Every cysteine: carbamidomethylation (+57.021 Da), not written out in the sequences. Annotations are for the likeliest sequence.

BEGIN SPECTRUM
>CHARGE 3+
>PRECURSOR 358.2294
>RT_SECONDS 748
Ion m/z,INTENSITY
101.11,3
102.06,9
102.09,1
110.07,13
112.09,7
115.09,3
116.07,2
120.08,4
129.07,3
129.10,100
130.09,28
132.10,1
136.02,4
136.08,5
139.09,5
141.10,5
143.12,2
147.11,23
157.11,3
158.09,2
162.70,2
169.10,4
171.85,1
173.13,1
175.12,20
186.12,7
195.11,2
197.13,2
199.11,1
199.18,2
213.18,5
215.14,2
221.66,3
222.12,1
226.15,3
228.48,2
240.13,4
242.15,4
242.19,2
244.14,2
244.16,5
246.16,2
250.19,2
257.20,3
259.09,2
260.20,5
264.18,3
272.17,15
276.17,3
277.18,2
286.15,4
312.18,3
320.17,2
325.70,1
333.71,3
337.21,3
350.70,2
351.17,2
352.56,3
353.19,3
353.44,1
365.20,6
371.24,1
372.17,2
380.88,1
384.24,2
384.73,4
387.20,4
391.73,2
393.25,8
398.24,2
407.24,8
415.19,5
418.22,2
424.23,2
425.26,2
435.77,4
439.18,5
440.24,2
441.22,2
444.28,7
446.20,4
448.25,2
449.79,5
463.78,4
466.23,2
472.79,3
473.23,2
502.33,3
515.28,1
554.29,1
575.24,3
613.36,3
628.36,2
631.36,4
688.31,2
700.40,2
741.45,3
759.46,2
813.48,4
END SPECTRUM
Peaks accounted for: 101.11 (K immonium), 102.06 (E immonium), 129.10 (y1-H2O+), 130.09 (y1-NH3+), 147.11 (y1+), 169.10 (b2-NH3+), 186.12 (b2+), 221.66 (b4++), 242.19 (y2-H2O+), 260.20 (y2+), 277.18 (b5-H2O++), 350.70 (b6++), 352.56 (precursor-NH3+++), 372.17 (int(EEL)), 398.24 (b7-H2O++), 407.24 (b7++), 435.77 (y7-NH3++), 444.28 (y7++), 463.78 (b8++), 502.33 (y4+), 515.28 (int(KKEE)), 613.36 (y5-H2O+), 631.36 (y5+), 700.40 (b6+), 741.45 (y6-H2O+), 759.46 (y6+), 813.48 (b7+)
What it could be: {"GKKKEELLK": "secure"}
Chemical formula: C48H89N13O14 | Calculated mass: 1071.6652 Da | Mass error: +1.1 ppm | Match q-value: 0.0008 | Source protein: Large ribosomal subunit protein uL29 (RPL35, P42766) | Protein positions: 11-19 | Organism: Homo sapiens | Observed mass: 1071.666 Da | Stretches of unproven order: G1-K2

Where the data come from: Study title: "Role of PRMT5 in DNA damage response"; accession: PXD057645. Organism of origin: Homo sapiens. Protein reduced with 5 mM TCEP, alkylated with 50 mM iodoacetamide, trypsin digested (1:50, 16 h, 37 °C), C18 desalted, resuspended in 2% acetonitrile/0.1% formic acid; LC-MS/MS on Orbitrap Exploris 240. Sample details: treatment: untreated. The enzyme used for digestion was trypsin. Instrument = Orbitrap Exploris 240; fragmentation = HCD.